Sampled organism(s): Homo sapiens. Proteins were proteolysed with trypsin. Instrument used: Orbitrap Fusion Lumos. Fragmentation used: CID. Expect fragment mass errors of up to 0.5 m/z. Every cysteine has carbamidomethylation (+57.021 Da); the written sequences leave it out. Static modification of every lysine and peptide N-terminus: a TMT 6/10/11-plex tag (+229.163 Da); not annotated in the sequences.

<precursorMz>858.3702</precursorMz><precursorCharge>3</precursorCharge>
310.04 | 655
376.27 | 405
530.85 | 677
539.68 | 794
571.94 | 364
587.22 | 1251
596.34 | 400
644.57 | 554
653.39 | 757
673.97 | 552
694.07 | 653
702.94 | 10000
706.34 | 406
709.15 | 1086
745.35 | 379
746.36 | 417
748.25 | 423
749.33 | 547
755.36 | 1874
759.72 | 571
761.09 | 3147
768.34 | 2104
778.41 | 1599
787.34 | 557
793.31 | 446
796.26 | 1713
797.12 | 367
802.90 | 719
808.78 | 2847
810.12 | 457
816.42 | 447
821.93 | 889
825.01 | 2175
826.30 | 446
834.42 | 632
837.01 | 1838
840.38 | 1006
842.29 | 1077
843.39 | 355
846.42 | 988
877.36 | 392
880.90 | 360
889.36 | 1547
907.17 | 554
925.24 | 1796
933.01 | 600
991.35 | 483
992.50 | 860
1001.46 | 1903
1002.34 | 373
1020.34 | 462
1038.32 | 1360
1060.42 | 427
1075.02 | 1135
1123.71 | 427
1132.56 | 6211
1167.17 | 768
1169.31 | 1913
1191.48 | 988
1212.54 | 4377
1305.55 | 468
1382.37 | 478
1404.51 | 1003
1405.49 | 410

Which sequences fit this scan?
GWSTSENSLNVMLESHM(ox)DCM (0.99)

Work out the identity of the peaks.
310.04 = y2, 709.15 = y5, 796.26 = y6, 925.24 = y7, 1038.32 = y8, 1169.31 = y9, 1382.37 = y11, 877.36 = b6, 991.35 = b7, 1191.48 = b9, 1305.55 = b10, 653.39 = b10^2+, 1404.51 = b11, 702.94 = b11^2+, 768.34 = b12^2+, 825.01 = b13^2+, 889.36 = b14^2+, 933.01 = b15^2+, 1001.46 = b16^2+, 1075.02 = b17^2+, 1132.56 = b18^2+, 1212.54 = b19^2+, 907.17 = y7-H2O, 1020.34 = y8-H2O, 1060.42 = b8-H2O, 992.50 = b16-H2O^2+, 797.12 = y6 iso1, 1405.49 = b11 iso1

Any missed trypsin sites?
Missed cleavages: none.

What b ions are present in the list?
b6, b7, b9, b10, b11, b12, b13, b14, b15, b16, b17, b18 and b19.

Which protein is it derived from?
Histone chaperone ASF1A (ASF1A, Q9Y294), residues 185 to 204.